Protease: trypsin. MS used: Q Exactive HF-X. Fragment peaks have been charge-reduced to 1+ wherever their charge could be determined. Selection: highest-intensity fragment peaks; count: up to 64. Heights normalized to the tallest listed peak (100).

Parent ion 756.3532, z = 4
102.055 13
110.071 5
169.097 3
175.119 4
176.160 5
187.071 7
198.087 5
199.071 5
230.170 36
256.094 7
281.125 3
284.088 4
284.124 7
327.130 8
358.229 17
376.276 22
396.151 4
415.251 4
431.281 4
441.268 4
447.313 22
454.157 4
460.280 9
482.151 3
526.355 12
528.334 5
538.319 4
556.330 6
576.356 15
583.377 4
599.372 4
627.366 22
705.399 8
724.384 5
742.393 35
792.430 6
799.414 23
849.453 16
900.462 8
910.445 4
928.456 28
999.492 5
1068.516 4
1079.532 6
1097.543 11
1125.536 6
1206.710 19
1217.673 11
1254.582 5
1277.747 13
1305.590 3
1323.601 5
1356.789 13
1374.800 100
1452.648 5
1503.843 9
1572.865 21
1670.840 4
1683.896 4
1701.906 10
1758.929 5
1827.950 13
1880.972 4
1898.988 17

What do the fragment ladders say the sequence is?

The precursor at m/z 756.3532 with charge 4+ has a neutral mass of 3021.384 Da.

y ladder from the C-terminus, baseline water + proton = 19.018:
y1 376.276: +357.258 = K(+229.16)
y2 447.313: +71.037 = A
y3 576.356: +129.043 = E
y4 705.399: +129.043 = E
y5 792.430: +87.031 = S
y6 849.453: +57.023 = G
y7 1206.710: +357.257 = K(+229.16)
y8 1277.747: +71.037 = A
y9 1374.800: +97.053 = P
y10 1503.843: +129.043 = E
y11 1670.840: +166.997 = S(+79.97)
From the final y ion to the full peptide (MH+): 1351.55 = a gap, left open

b ions read from the N-terminal end; the starting point is a proton (1.007):
b1 358.229: +357.222 = Q with the terminal +229.16
b3 556.330: +198.101 = a gap (could be P + T, in either order)
b4 627.366: +71.036 = A
b5 742.393: +115.027 = D
b6 799.414: +57.021 = G
b7 928.456: +129.042 = E
b8 999.492: +71.036 = A

Between the cleavages of b 999.492 and y 1670.840, by the precursor mass: 353.07 = a gap, left open

So far the sequence reads [+229.1629]-Q{198.101}ADGEA{353.07}S[+79.9663]EPAK[+229.1629]GSEEAK[+229.1629], with masses in place of the unread parts.

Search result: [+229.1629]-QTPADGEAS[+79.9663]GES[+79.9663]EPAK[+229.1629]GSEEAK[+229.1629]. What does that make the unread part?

198.101 = TP (calculated 198.100)
353.07 = S[+79.9663]GE (calculated 353.062)
Calculated mass 3021.383 Da; observed 3021.384 Da.

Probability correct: 99%
Fragment assignments: {"imm E": 102.055, "int(PA)": 169.097, "int(AD)": 187.071, "whole tag": 230.170, "int(PAD)": 284.124, "b1": 358.229, "y1": 376.276, "a2": 431.281, "b2-H2O": 441.268, "y2": 447.313, "int(PAK[+229.1629])": 526.355, "a3": 528.334, "b3-H2O": 538.319, "b3": 556.330, "y3": 576.356, "int(PAK[+229.1629]G)": 583.377, "a4": 599.372, "b4": 627.366, "y4": 705.399, "b5-H2O": 724.384, "b5": 742.393, "y5": 792.430, "b6": 799.414, "y6": 849.453, "a7": 900.462, "b7-H2O": 910.445, "b7": 928.456, "b8": 999.492, "b9-H3PO4": 1068.516, "b10-H3PO4": 1125.536, "y7": 1206.710, "b11-H3PO4": 1254.582, "y8": 1277.747, "y9-H2O": 1356.789, "y9": 1374.800, "y10": 1503.843, "y11-H3PO4": 1572.865, "y11": 1670.840, "y12-H3PO4": 1701.906, "y13-H3PO4": 1758.929}